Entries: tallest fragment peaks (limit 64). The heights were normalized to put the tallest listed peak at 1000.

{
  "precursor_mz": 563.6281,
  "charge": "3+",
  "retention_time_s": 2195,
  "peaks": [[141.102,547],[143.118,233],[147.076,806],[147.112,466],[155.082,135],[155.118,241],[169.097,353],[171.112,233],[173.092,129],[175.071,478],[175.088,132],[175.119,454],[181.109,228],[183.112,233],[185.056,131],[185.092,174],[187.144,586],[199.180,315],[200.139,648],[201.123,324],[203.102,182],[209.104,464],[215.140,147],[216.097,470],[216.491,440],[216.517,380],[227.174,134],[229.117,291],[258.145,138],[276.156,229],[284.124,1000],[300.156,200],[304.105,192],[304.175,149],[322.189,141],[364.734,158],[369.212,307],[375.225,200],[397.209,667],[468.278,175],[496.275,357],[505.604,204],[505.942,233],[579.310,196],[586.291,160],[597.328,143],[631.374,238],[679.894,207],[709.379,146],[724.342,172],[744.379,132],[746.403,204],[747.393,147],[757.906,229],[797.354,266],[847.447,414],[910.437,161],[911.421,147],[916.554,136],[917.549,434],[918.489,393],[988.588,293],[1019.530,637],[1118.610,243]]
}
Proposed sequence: SSPADLVTATDQKVEK
P(correct): 99%
Monoisotopic mass: 1687.8628 Da; Explained intensity: 40%; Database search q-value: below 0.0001; Species: Bos taurus; Precursor neutral mass: 1687.862 Da; Residues the ladder does not order: A4-L6, Q12-K13
Explained peaks: 147.076 -> a2, 147.112 -> y1, 175.071 -> b2, 258.145 -> y2-H2O, 276.156 -> y2, 284.124 -> PAD internal, 300.156 -> ADL internal, 375.225 -> y3, 397.209 -> PADL internal, 496.275 -> PADLV internal, 505.604 -> y14 3+, 505.942 -> y14 3+ isotope, 631.374 -> y5, 709.379 -> y13 2+, 746.403 -> y6, 757.906 -> y14 2+, 847.447 -> y7, 918.489 -> y8, 1019.530 -> y9, 1118.610 -> y10

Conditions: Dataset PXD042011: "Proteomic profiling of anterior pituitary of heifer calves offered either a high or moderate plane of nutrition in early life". The sample material stems from Bos taurus. The sample: material: anterior pituitary; time: 21 weeks of age. Digestion enzyme: trypsin. Acquisition details: instrument Q Exactive HF, fragmentation HCD.